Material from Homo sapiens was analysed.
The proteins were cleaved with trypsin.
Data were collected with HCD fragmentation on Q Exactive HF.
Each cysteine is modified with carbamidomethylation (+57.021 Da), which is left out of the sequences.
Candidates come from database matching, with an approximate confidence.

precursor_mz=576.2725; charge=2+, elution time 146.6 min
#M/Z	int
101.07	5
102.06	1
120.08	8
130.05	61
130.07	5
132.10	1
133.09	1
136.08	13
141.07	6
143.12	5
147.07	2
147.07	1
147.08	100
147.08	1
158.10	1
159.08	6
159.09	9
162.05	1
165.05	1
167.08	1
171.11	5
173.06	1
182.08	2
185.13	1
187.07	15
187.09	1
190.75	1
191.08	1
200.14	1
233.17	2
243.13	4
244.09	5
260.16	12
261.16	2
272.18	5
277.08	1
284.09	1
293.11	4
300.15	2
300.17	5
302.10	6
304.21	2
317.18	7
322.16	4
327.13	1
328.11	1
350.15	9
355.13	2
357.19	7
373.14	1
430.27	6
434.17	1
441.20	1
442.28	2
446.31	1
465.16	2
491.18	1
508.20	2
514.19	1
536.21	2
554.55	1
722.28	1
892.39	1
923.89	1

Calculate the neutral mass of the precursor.
1150.530 Da, calculated as (m/z − 1.00728) × 2.

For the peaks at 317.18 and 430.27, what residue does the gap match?
The gap comes to 113.09. The residue that fits is leucine or isoleucine (L/I), residue mass 113.08.

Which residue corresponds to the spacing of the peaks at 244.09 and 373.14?
Between the peaks lies a gap of 129.05, matching glutamate (E), for which the residue mass is 129.04.

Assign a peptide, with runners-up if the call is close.
ADGEYWLGLQ, 99%

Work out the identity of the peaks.
  147.08 y(1)
  260.16 y(2)
  317.18 y(3)
  430.27 y(4)
  187.07 b(2)
  244.09 b(3)
  373.14 b(4)
  722.28 b(6)
  892.39 b(8)
  130.05 y(1)-NH3
  243.13 y(2)-NH3
  300.15 y(3)-NH3
  355.13 b(4)-H2O
  159.08 a(2)
  143.12 int LG-CO
  171.11 int LG
  173.06 int DG
  272.18 int WL-CO
  284.09 int DGE-H2O
  293.11 int EY
  300.17 int WL
  302.10 int DGE
  357.19 int WLG
  465.16 int DGEY
  101.07 immonium Q
  102.06 immonium E
  136.08 immonium Y
  159.09 immonium W

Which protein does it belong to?
Microfibril-associated glycoprotein 4 (MFAP4, P55083), residues 106 to 115.

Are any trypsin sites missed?
Zero missed sites.

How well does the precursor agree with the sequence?
The calculated m/z equals 576.2720; accordingly, the error equals +0.8 ppm.